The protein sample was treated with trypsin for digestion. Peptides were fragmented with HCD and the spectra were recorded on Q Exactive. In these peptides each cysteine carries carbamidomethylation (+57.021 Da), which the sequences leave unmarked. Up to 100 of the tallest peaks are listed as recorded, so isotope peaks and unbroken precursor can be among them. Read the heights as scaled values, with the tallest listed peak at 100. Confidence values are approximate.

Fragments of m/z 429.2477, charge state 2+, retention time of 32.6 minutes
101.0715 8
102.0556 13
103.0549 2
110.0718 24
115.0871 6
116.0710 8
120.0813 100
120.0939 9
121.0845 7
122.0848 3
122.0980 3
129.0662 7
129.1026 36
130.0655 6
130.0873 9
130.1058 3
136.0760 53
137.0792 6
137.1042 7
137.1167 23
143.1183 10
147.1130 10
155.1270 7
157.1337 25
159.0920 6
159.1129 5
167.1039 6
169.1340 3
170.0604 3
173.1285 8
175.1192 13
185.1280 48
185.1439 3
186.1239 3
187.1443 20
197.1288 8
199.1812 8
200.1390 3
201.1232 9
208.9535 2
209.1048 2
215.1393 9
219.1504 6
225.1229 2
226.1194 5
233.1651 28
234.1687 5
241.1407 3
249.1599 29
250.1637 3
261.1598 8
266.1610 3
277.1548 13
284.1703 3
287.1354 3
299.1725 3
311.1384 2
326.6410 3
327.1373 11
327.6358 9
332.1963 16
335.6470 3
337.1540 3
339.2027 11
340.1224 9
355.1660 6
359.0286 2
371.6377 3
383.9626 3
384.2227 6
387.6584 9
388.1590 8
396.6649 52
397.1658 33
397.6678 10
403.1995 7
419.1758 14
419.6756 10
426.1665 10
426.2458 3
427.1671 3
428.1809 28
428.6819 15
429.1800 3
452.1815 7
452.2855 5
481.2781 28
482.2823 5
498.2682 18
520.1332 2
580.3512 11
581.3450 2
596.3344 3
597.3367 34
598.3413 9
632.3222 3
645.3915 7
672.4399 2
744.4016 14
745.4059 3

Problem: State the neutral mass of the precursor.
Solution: The expression (m/z − 1.00728) × 2 evaluates to 856.481 Da.

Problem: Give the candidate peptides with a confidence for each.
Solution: LFVNAQR[Label:13C(6)15N(4)] 99%

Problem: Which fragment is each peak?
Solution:
| m/z | ion |
|---|---|
| 185.1280 | y1+ |
| 384.2227 | y3+ |
| 498.2682 | y4+ |
| 597.3367 | y5+ |
| 299.1725 | y5++ |
| 744.4016 | y6+ |
| 261.1598 | b2+ |
| 233.1651 | a2+ |
| 101.0715 | immonium Q |
| 120.0813 | immonium F |
| 121.0845 | immonium F isotope |
| 234.1687 | a2+ isotope |
| 598.3413 | y5+ isotope |
| 745.4059 | y6+ isotope |

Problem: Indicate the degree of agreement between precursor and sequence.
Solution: Since the calculated m/z is 429.2470, the error works out to +1.6 ppm.

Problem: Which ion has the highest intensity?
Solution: m/z: 120.0813 | Ion: immonium F | Description: the immonium ion of phenylalanine

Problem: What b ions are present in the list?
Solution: b2.

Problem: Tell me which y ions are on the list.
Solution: y1, y3, y4, y5 and y6.